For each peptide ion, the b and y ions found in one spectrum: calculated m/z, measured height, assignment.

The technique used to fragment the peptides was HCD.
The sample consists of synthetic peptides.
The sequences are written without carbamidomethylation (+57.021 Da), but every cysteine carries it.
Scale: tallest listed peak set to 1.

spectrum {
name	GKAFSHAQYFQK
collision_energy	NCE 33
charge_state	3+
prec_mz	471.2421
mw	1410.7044
m/z (Th) | int | ion
----- | ----- | -----
147.11 | 0.68 | y1
186.12 | 0.61 | b2
257.16 | 0.22 | b3
275.17 | 0.15 | y2
314.66 | 0.17 | b6^2
414.21 | 0.15 | b8^2
422.24 | 0.18 | y3
461.23 | 0.25 | y7^2
495.74 | 0.25 | b9^2
504.75 | 0.32 | y8^2
569.28 | 0.09 | b10^2
578.28 | 0.31 | y9^2
585.30 | 0.27 | y4
613.80 | 1.00 | y10^2
713.36 | 0.24 | y5
784.40 | 0.50 | y6
921.46 | 0.13 | y7
1008.49 | 0.26 | y8
}

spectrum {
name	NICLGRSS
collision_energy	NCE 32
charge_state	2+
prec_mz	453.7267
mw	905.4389
m/z (Th) | int | ion
----- | ----- | -----
106.05 | 0.01 | y1
193.08 | 0.01 | y2
228.13 | 0.09 | b2
260.15 | 0.01 | y5^2
340.16 | 0.03 | y6^2
349.18 | 0.02 | y3
388.16 | 0.04 | b3
396.71 | 0.01 | y7^2
406.20 | 0.25 | y4
519.29 | 0.30 | y5
679.32 | 1.00 | y6
714.37 | 0.01 | b6
792.40 | 0.02 | y7
}

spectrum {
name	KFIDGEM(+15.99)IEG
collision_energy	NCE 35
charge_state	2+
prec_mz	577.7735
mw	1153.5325
m/z (Th) | int | ion
----- | ----- | -----
205.08 | 0.13 | y2
276.17 | 0.10 | b2
318.17 | 0.05 | y3
345.68 | 0.03 | b6^2
389.25 | 0.37 | b3
419.19 | 0.16 | b7^2
504.28 | 0.27 | b4
561.30 | 0.09 | b5
690.35 | 0.80 | b6
837.38 | 1.00 | b7
950.47 | 0.28 | b8
}

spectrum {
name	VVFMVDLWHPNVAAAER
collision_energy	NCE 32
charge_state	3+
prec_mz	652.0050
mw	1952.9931
m/z (Th) | int | ion
----- | ----- | -----
175.12 | 0.10 | y1
199.14 | 0.40 | b2
304.16 | 0.01 | y2
346.21 | 0.14 | b3
375.20 | 0.02 | y3
414.22 | 0.04 | y8^2
446.24 | 0.04 | y4
477.25 | 0.03 | b4
482.75 | 0.18 | y9^2
517.27 | 0.06 | y5
575.79 | 0.08 | y10^2
616.34 | 0.03 | y6
632.33 | 0.13 | y11^2
689.85 | 0.23 | y12^2
730.38 | 0.05 | y7
739.38 | 0.36 | y13^2
790.41 | 0.01 | b14^2
804.90 | 0.22 | y14^2
827.44 | 1.00 | y8
878.44 | 0.36 | y15^2
927.97 | 0.03 | y16^2
964.50 | 0.33 | y9
1150.58 | 0.10 | y10
1263.66 | 0.02 | y11
1378.69 | 0.03 | y12
1477.75 | 0.01 | y13
}